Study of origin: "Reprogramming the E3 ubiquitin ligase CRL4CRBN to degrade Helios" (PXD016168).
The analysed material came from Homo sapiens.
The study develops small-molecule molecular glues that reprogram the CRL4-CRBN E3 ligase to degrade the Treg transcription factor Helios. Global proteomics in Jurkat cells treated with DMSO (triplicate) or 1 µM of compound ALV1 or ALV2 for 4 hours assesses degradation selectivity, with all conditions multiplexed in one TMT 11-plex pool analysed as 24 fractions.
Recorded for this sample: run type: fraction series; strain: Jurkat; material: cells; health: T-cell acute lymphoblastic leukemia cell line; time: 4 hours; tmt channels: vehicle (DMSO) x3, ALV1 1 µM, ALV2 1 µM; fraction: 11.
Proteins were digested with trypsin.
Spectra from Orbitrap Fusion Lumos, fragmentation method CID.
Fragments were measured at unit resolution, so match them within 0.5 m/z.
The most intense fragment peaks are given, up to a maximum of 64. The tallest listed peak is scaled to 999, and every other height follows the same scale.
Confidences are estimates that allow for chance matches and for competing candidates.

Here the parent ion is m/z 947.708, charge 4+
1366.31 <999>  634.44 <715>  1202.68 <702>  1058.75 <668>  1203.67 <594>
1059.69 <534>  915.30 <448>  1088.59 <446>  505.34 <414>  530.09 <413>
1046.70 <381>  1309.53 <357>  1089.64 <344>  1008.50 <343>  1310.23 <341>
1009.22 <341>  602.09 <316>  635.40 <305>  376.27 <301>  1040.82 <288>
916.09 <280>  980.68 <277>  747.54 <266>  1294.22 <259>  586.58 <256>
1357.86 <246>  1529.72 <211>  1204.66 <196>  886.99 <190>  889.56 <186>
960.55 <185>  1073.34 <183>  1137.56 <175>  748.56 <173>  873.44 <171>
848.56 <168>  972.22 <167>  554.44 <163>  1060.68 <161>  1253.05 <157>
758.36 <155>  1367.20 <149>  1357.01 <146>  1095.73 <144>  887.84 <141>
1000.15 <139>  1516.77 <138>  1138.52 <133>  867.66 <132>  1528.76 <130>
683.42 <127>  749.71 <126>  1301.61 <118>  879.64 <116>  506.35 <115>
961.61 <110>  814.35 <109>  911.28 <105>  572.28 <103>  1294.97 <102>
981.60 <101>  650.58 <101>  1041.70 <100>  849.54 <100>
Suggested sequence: [TMT6plex]-ETNNSNAQNPSEEEGEGQDEDILPLTLEEK[TMT6plex]
Conf.: near certain, 99%
Not ruled out: none
Mods: a TMT 6/10/11-plex tag on the N-terminus and a TMT 6/10/11-plex tag on K30
Theoretical neutral mass: 3786.7961 Da
Intensity explained: 54%
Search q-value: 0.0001
Protein match: 52 kDa repressor of the inhibitor of the protein kinase (THAP12, O43422)
Location: 131-160
Order not shown by the fragments: E1-N6, S11-E12, G15-E16, Q18-I22
Fragment ions: 376.27 = y1 | 505.34 = y2 | 506.35 = y2 isotope | 530.09 = y7^2+ | 586.58 = y8^2+ | 634.44 = y3 | 635.40 = y3 isotope | 650.58 = b10^2+ | 747.54 = y4 | 758.36 = b5-17 or b12^2+ | 848.56 = y5 | 849.54 = y5 isotope | 889.56 = b6 | 960.55 = b7 | 961.61 = y6 | 980.68 = b16^2+ | 1000.15 = b17-18^2+ | 1008.50 = y16^2+ | 1009.22 = b17^2+ | 1058.75 = y7 | 1059.69 = y7 isotope | 1088.59 = b8 | 1089.64 = b8 isotope | 1137.56 = y18^2+ | 1202.68 = b9 | 1203.67 = b9 isotope | 1309.53 = b22^2+